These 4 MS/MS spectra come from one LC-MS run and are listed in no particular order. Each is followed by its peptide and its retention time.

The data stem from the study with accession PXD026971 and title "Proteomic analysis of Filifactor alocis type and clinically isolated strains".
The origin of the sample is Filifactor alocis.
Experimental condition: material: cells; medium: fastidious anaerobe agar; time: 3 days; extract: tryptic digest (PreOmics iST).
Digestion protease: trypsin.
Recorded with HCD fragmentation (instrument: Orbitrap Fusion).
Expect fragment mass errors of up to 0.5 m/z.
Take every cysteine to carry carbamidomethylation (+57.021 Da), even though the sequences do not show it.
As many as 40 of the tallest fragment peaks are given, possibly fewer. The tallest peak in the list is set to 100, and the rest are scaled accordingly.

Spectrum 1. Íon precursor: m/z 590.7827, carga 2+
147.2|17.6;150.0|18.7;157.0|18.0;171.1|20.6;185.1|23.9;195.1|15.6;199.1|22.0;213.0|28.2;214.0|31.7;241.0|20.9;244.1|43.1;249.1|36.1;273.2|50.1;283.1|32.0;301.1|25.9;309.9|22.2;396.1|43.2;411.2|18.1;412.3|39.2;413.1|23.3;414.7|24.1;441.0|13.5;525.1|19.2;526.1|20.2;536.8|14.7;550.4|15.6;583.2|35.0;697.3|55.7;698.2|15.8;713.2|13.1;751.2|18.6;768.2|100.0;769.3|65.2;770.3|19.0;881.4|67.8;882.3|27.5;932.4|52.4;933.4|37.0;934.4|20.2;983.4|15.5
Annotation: y1+ (147.2), y2+ (244.1), y4+ (412.3), y8+ (932.4), b2+ (249.1), b6-H2O+ (751.2), y8+ isotope (933.4)
Candidates: {"TM(+15.99)YDELPAPK": 0.99}
Eluted at 48.2 min

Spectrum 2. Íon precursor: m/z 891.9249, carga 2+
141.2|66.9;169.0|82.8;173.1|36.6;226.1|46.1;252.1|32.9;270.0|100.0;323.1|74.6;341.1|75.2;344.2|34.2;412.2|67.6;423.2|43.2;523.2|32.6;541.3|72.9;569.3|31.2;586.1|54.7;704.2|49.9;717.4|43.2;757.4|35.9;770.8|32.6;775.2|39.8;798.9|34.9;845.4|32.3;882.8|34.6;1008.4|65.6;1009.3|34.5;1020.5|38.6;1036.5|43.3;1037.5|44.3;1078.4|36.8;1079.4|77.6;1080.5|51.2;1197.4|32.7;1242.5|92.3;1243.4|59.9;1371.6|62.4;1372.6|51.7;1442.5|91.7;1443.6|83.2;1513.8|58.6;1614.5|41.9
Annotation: y3+ (423.2), y4+ (586.1), y5+ (717.4), y6+ (845.4), y7+ (1008.4), y8+ (1079.4), y9+ (1242.5), y10+ (1371.6), y11+ (1442.5), y12+ (1513.8), y13+ (1614.5), b2+ (169.0), b3+ (270.0), b4+ (341.1), b5+ (412.2), b6+ (541.3), b7+ (704.2), b8+ (775.2), b11+ (1197.4), b3-H2O+ (252.1), b4-H2O+ (323.1), b6-H2O+ (523.2), a2+ (141.2), y12++ or b8-H2O+ (757.4), prec-H2O++ (882.8), y7+ isotope (1009.3), y8+ isotope (1080.5), y9+ isotope (1243.4), y10+ isotope (1372.6), y11+ isotope (1443.6)
Candidates: {"PATAAEYAYQMYYLK": 0.99}
Eluted at 78.2 min

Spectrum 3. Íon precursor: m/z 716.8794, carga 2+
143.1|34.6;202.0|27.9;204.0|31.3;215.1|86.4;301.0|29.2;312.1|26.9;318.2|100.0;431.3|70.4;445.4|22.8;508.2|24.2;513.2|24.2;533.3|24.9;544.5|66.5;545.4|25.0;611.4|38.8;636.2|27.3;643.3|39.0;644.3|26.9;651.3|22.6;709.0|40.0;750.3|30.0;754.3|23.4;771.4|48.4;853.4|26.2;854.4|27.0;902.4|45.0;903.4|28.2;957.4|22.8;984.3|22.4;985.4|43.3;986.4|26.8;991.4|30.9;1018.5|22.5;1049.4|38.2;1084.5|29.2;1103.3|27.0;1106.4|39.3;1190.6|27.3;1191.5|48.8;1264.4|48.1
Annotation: y2+ (204.0), y3+ (318.2), y4+ (431.3), y5+ (544.5), y6+ (643.3), y7+ (771.4), y8+ (902.4), y11+ (1190.6), y3-NH3+ (301.0), b3-H2O+ (312.1), b5-H2O+ (513.2), b9-NH3+ (985.4), a2+ (215.1), y5+ isotope (545.4), y8+ isotope (903.4), b9-NH3+ isotope (986.4)
Candidates: {"ELSNSMQVIINGK": 0.99}
Eluted at 64.9 min

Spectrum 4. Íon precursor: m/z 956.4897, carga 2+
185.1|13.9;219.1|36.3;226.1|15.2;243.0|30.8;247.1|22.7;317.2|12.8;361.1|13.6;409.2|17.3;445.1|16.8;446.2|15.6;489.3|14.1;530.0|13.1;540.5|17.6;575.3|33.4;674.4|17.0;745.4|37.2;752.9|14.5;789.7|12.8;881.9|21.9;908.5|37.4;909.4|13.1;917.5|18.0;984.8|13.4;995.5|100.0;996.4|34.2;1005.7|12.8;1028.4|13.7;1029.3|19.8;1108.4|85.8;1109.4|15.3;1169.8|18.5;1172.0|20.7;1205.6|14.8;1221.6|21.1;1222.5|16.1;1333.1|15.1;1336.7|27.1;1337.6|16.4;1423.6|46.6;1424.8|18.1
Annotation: y3+ (317.2), y4+ (446.2), y5+ (575.3), y6+ (674.4), y7+ (745.4), y8+ (908.5), y9+ (995.5), y10+ (1108.4), y11+ (1221.6), y12+ (1336.7), y13+ (1423.6), b2+ (247.1), b3+ (361.1), b4+ (489.3), b8+ (917.5), a2+ (219.1), y8+ isotope (909.4), y9+ isotope (996.4), y10+ isotope (1109.4), y11+ isotope (1222.5), y13+ isotope (1424.8)
Candidates: {"FVNQSDLLSYAVEELGK": 0.99}
Eluted at 100.1 min